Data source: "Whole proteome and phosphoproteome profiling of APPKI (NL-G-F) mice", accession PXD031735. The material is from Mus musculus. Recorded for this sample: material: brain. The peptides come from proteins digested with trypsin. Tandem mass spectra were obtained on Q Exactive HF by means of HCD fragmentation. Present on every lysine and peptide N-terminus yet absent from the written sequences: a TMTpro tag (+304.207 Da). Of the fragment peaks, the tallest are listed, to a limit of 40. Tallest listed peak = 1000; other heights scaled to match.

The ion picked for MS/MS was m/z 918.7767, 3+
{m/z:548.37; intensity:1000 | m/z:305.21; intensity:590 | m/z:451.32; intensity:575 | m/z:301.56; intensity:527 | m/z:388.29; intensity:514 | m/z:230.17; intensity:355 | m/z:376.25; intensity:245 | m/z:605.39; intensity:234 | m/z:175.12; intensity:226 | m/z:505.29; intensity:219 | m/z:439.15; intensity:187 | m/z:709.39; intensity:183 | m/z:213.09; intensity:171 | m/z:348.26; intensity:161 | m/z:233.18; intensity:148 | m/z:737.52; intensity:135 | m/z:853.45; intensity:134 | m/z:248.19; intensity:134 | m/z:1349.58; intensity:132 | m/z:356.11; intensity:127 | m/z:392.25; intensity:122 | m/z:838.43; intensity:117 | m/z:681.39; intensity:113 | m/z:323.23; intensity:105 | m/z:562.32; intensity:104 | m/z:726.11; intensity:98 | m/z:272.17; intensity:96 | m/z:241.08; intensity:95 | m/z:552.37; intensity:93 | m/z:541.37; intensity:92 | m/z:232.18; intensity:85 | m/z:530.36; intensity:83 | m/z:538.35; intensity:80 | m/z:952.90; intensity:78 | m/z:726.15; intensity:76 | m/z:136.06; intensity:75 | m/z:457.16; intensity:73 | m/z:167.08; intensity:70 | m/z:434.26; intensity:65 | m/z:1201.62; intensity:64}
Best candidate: AEGFES(ph)ES(ph)EDGATKPK
Confidence: 98%
Modified residues: phosphorylation on S6 and phosphorylation on S8 | Precursor error: +2.3 ppm | Matched intensity: 48% | Bond coverage: 9 of 15 | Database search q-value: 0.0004 | Taxon: Mus musculus
Marked peaks: whole tag = 305.21 | a1 = 348.26 | b1 = 376.25 | y1 = 451.32 | b2 = 505.29 | y2-H2O = 530.36 | y4(2+) = 541.37 | y2 = 548.37 | b3 = 562.32 | y6(2+) = 605.39 | a4 = 681.39 | b4 = 709.39 | b5 = 838.43